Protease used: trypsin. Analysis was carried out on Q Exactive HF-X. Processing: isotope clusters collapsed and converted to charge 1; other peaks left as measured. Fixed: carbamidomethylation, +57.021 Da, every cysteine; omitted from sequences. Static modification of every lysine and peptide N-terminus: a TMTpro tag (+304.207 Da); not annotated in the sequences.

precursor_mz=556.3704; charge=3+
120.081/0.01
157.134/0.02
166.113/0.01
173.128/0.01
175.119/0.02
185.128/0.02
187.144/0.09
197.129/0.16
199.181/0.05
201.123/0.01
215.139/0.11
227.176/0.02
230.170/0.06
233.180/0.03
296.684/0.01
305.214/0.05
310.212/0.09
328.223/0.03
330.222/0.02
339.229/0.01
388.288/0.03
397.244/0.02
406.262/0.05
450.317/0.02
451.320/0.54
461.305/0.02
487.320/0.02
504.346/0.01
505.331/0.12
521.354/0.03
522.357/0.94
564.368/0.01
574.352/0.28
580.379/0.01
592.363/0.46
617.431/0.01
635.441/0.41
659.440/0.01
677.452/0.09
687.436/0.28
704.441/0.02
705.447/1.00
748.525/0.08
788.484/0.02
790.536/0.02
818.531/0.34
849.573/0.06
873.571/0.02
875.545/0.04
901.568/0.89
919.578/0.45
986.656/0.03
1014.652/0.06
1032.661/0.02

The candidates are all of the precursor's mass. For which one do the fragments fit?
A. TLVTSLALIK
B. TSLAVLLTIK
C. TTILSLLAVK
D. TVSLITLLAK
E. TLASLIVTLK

Answer: D

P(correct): 99%
Interpreted peaks: internal LA-CO = 157.134 | internal SL-CO = 173.128 | internal LA = 185.128 | internal IT-CO = 187.144 | internal IT-H2O = 197.129 | internal LI-CO = 199.181 | internal SL = 201.123 | internal IT = 215.139 | internal LI = 227.176 | whole tag = 305.214 | internal LIT-H2O = 310.212 | internal LIT = 328.223 | b1 = 406.262 | y1 = 451.320 | b2-H2O = 487.320 | y2-H2O = 504.346 | b2 = 505.331 | y2 = 522.357 | a3 = 564.368 | b3-H2O = 574.352 | b3 = 592.363 | y3-H2O = 617.431 | y3 = 635.441 | a4 = 677.452 | b4-H2O = 687.436 | b4 = 705.447 | y4 = 748.525 | a5 = 790.536 | b5 = 818.531 | y5 = 849.573 | b6-H2O = 901.568 | b6 = 919.578 | b7-H2O = 1014.652 | b7 = 1032.661